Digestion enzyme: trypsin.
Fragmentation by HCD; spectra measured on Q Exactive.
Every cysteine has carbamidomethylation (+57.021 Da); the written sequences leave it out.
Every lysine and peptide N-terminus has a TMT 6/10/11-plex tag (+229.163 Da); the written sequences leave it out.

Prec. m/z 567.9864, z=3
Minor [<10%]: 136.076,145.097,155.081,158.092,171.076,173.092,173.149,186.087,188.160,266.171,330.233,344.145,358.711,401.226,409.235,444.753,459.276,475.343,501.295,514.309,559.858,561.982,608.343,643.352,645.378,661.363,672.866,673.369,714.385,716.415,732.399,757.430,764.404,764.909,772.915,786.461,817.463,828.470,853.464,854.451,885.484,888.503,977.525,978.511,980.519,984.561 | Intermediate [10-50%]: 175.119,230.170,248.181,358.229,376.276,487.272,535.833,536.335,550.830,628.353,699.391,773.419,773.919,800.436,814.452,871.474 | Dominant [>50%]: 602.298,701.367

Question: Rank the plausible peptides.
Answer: QEDVIATANLSRR
Certainty: near certain
Runners-up: n/a

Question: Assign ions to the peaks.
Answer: b3 602.298, b4 701.367, y1 175.119, intact tag 230.170, b5 814.452, y8-NH3 871.474, y7-NH3 800.436, y10++ 550.830, y5-NH3 628.353, b2 487.272, b1 358.229, y6-NH3 699.391, b6 885.484, a4 673.369, y3-NH3 401.226, y8 888.503, y9-NH3 984.561, y4-NH3 514.309, y8++ 444.753, internal-AT-CO 145.097, y1-NH3 158.092, y7++ 409.235, internal-AT 173.092, y5 645.378, a1 330.233, p-H2O+++ 561.982, y6 716.415, y11++ 608.343, a2 459.276, internal-AT-H2O 155.081, y9++ 501.295, y6++ 358.711, y7 817.463, y4++ 266.171, y12++ 672.866, internal-AN 186.087, internal-EDV 344.145

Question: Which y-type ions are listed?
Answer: y1, y4, y5, y6, y7, y8, y9, y10, y11 and y12.

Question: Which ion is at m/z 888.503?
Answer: It is y8 at m/z 888.503: the last 8 residues (ATANLSRR), charge 1+.